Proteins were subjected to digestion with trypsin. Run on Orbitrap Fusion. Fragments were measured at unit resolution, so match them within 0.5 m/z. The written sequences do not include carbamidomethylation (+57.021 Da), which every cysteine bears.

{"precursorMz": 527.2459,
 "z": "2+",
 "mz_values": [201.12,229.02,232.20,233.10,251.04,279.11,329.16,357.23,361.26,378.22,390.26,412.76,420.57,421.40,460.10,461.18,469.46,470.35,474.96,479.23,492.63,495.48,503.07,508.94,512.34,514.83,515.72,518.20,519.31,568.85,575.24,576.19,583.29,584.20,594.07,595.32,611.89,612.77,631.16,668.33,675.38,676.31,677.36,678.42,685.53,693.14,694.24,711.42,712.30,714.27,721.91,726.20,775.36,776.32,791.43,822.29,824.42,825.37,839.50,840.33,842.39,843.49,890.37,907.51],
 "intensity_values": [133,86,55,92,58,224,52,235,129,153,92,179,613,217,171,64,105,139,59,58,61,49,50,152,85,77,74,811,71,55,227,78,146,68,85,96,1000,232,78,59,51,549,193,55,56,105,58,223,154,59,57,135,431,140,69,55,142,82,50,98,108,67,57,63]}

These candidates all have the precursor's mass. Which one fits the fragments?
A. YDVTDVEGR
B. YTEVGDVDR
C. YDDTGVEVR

YDVTDVEGR, listed as A. In terms of matched b and y ions, the counts are 13 for A, 1 for B and 4 for C.

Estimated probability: 0.99
Ion assignments: 232.20 y2, 251.04 a2, 279.11 b2, 361.26 y3, 378.22 b3, 460.10 y4, 479.23 b4, 518.20 precursor-H2O 2+, 575.24 y5, 675.38 b6-H2O, 676.31 y6, 677.36 y6 isotope, 775.36 y7, 776.32 y7 isotope, 822.29 b7, 890.37 y8